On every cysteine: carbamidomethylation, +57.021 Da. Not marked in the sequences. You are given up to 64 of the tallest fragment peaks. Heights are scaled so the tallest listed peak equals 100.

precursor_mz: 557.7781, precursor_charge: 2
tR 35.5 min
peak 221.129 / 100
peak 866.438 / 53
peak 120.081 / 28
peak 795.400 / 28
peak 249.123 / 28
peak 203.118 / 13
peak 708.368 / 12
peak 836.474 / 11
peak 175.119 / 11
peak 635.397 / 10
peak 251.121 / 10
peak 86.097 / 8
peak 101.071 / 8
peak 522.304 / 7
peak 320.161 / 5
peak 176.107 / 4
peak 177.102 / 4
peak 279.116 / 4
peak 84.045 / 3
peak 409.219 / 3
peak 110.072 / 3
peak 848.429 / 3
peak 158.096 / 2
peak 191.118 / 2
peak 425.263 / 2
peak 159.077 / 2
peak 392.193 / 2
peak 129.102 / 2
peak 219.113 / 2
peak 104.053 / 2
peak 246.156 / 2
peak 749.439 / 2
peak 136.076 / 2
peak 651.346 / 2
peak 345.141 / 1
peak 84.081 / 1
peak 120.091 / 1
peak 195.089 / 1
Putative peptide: TFASGEIYAR, near certain
PTMs: none
Chemical formula: C50H75N13O16
Share of listed intensity explained: 79%
Backbone bonds with an ion: 8 of 9
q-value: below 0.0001
Source protein: Ribose-phosphate diphosphokinase (NMQ05_06000, A0ACD4B9B2)
Peak annotations:
- 84.045: imm(E-H2O)
- 86.097: imm(L/I)
- 120.081: imm(F)
- 136.076: imm(Y)
- 159.077: int. AS
- 175.119: y1+
- 191.118: int. FA-CO
- 219.113: int. FA
- 221.129: a2+
- 246.156: y2+
- 249.123: b2+
- 320.161: b3+
- 345.141: int. ASGE
- 392.193: y3-NH3+
- 409.219: y3+
- 522.304: y4+
- 651.346: y5+
- 708.368: y6+
- 795.400: y7+
- 848.429: y8-H2O+
- 866.438: y8+

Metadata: The sample was sourced from Microbacterium sp. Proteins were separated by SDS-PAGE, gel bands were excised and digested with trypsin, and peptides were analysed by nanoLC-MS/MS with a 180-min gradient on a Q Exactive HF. Sample details: strain: HG3. enzyme=trypsin. Instrument | Q Exactive HF.